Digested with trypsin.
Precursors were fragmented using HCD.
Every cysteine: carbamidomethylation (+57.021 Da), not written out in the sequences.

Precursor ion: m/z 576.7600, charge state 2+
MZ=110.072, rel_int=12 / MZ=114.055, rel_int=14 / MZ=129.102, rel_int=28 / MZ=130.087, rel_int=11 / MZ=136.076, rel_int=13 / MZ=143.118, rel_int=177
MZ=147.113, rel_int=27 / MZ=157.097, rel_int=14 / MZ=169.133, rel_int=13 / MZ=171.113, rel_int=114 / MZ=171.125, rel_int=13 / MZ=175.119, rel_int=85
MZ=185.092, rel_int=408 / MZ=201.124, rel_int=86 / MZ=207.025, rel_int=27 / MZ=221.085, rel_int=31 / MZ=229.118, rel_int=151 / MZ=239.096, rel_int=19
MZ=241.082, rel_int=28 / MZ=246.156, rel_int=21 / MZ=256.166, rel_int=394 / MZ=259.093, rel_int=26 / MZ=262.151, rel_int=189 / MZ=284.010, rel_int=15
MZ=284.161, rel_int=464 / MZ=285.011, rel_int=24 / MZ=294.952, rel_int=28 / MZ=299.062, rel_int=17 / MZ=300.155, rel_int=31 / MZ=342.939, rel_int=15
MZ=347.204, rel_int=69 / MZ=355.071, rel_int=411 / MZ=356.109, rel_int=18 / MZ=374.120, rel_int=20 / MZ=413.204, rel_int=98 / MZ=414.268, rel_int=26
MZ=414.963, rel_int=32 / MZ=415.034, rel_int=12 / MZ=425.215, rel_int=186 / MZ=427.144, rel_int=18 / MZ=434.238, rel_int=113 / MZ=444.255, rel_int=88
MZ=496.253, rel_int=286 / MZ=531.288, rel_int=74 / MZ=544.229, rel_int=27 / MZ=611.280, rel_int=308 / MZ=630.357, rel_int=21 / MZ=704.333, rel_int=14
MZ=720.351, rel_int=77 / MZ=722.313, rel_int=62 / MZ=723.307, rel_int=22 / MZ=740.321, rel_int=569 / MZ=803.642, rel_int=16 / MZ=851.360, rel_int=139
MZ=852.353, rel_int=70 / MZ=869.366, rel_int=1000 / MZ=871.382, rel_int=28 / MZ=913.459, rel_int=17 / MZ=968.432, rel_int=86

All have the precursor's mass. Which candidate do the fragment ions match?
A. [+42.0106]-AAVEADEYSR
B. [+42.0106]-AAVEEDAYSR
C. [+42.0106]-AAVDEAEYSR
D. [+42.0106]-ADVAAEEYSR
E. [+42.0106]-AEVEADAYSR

Choice B, [+42.0106]-AAVEEDAYSR. Matched fragment ions of the b and y series: 10 for A, 12 for B, 8 for C, 4 for D and 6 for E.

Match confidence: 90%
Assigned peaks: 175.119 y(1); 262.151 y(2); 425.215 y(3); 496.253 y(4); 611.280 y(5); 740.321 y(6); 869.366 y(7); 968.432 y(8); 114.055 b(1); 185.092 b(2); 284.161 b(3); 413.204 b(4); 722.313 y(6)-H2O; 851.360 y(7)-H2O; 157.097 a(2); 256.166 a(3); 143.118 internal-AV-CO; 171.113 internal-AV; 201.124 internal-VE-CO; 229.118 internal-VE; 241.082 internal-EE-H2O; 259.093 internal-EE; 300.155 internal-AVE; 356.109 internal-EED-H2O; 374.120 internal-EED; 136.076 immonium Y